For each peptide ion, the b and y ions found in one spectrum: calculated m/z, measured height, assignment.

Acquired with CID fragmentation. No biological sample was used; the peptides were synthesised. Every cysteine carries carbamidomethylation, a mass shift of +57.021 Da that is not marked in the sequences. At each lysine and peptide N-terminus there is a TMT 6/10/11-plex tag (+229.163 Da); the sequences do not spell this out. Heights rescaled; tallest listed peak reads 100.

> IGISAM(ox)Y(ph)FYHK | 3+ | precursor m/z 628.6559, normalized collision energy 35
257.171 3 y2(2+)
338.703 1 y3(2+)
343.254 1 b1
376.276 8 y1
513.335 9 y2
533.752 1 y5(2+)
600.392 5 b4
607.269 100 y6(2+)
671.429 2 b5
676.398 4 y3
686.304 2 y8(2+)
754.846 2 b10(2+)
771.357 2 y10(2+)
818.464 3 b6
823.466 1 y4
1061.494 1 b7
1208.562 1 b8
1371.626 1 b9

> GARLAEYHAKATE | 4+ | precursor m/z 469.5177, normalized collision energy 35
148.060 2 y1
249.108 7 y2
257.669 7 b3(2+)
349.729 5 b5(2+)
358.229 2 b2
376.543 79 b8(3+)
400.223 40 b9(3+)
414.250 100 b6(2+)
416.886 2 y9(3+)
443.253 16 y6(2+)
454.580 9 y10(3+)
495.782 49 b7(2+)
506.614 2 y11(3+)
519.308 79 b10(3+)
524.785 21 y7(2+)
542.988 23 b11(3+)
564.312 63 b8(2+)
576.670 9 b12(3+)
589.306 2 y8(2+)
599.830 5 b9(2+)
624.825 5 y9(2+)
677.403 16 y4
681.367 5 y10(2+)
748.440 19 y5

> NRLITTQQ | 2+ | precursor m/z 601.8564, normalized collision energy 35
275.135 8 y2
344.213 8 b1
363.745 14 b4(2+)
376.183 7 y3
414.269 12 b5(2+)
430.253 1 y7(2+)
464.793 20 b6(2+)
477.230 11 y4
500.314 23 b2
528.822 100 b7(2+)
590.314 8 y5
613.398 8 b3
703.398 2 y6
726.482 39 b4
827.530 12 b5
859.500 7 y7
928.578 14 b6
1056.636 28 b7

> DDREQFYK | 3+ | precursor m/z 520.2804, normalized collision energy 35
188.642 1 y1(2+)
270.173 2 y2(2+)
308.666 13 b3(2+)
343.707 3 y3(2+)
345.197 57 b1
373.188 10 b4(2+)
376.276 48 y1
407.737 3 y4(2+)
437.217 11 b5(2+)
460.224 28 b2
510.751 6 b6(2+)
539.339 60 y2
550.309 66 y6(2+)
592.283 12 b7(2+)
607.822 100 y7(2+)
686.407 30 y3
745.368 4 b4
814.466 8 y4
943.509 7 y5
1020.495 1 b6

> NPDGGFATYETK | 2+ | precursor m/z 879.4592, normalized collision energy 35
344.213 35 b1
376.276 10 y1
441.266 5 b2
477.323 25 y2
556.293 92 b3
606.366 12 y3
613.314 4 b4
670.336 6 b5
707.856 16 y11(2+)
769.429 15 y4
817.404 14 b6
888.441 6 b7
941.514 17 y6
989.489 7 b8
1088.583 7 y7
1145.604 5 y8
1152.552 6 b9
1202.625 100 y9
1281.595 17 b10
1317.652 5 y10
1382.643 8 b11
1414.705 57 y11

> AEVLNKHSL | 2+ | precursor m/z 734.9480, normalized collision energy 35
301.207 9 b1
356.193 4 y3
357.229 1 y4(2+)
430.250 34 b2
520.327 1 y7(2+)
529.318 25 b3
557.355 37 b6(2+)
584.848 4 y8(2+)
625.885 100 b7(2+)
642.402 18 b4
669.401 61 b8(2+)
713.451 17 y4
756.445 12 b5
827.494 23 y5
940.578 27 y6
1039.646 24 y7
1113.703 12 b6
1168.689 13 y8

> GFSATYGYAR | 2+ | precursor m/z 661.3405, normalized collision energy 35
246.156 3 y2
287.192 22 b1
409.219 3 y3
434.260 25 b2
466.241 13 y4
521.292 26 b3
592.329 30 b4
629.304 19 y5
693.377 53 b5
730.352 20 y6
801.389 22 y7
856.440 32 b6
888.421 47 y8
913.462 100 b7
1035.489 22 y9
1076.525 49 b8
1147.562 43 b9

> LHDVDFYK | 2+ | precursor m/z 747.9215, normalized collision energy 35
343.254 20 b1
376.276 18 y1
480.313 13 b2
539.339 14 y2
576.798 14 y7(2+)
595.340 87 b3
686.407 100 y3
694.409 17 b4
801.434 28 y4
809.435 80 b5
900.503 76 y5
956.504 9 b6
1015.530 29 y6
1119.567 10 b7
1152.589 34 y7

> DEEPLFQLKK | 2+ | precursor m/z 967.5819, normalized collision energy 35
345.197 19 b1
376.276 14 y1
474.240 28 b2
561.376 7 y5(2+)
603.282 59 b3
617.918 1 y6(2+)
666.444 48 y7(2+)
700.335 8 b4
730.966 9 y8(2+)
733.534 27 y2
779.948 19 b9(2+)
795.487 92 y9(2+)
813.419 21 b5
846.618 24 y3
960.488 4 b6
974.676 17 y4
1088.546 20 b7
1121.745 26 y5
1201.630 12 b8
1234.829 5 y6
1331.881 100 y7
1460.924 18 y8
1558.888 16 b9
1589.967 16 y9

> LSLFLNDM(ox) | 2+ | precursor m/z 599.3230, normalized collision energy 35
281.080 21 y2
343.254 9 b1
395.123 41 y3
430.286 6 b2
508.207 47 y4
543.370 35 b3
655.276 17 y5
690.439 63 b4
768.360 11 y6
803.523 100 b5
855.392 4 y7
917.566 59 b6
1032.593 31 b7

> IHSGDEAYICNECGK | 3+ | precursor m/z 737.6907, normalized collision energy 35
297.168 1 y3(2+)
343.254 1 b1
361.689 2 y4(2+)
370.200 11 b5(2+)
376.276 7 y1
418.710 2 y5(2+)
433.297 34 y2
434.722 12 b6(2+)
470.240 63 b7(2+)
480.313 4 b2
498.726 13 y6(2+)
551.772 100 b8(2+)
555.268 7 y7(2+)
567.345 1 b3
593.328 51 y3
608.314 25 b9(2+)
624.367 1 b4
636.799 8 y8(2+)
672.318 2 y9(2+)
688.329 27 b10(2+)
722.370 15 y4
739.394 1 b5
745.351 12 b11(2+)
809.872 85 b12(2+)
836.413 28 y5
866.379 2 y13(2+)
868.436 4 b6
889.887 34 b13(2+)
918.398 10 b14(2+)
939.473 15 b7
996.444 41 y6
1102.537 19 b8
1109.528 10 y7
1215.621 19 b9
1272.591 2 y8
1375.651 2 b10

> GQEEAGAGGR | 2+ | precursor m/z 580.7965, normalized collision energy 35
175.119 6 y1
287.192 11 b1
289.162 3 y3
360.199 4 y4
373.675 1 y8(2+)
415.250 18 b2
417.220 12 y5
437.704 1 y9(2+)
488.258 98 y6
544.293 56 b3
617.300 54 y7
673.335 100 b4
744.373 32 b5
746.343 17 y8
801.394 34 b6
872.431 48 b7
874.401 14 y9
929.453 24 b8
986.474 33 b9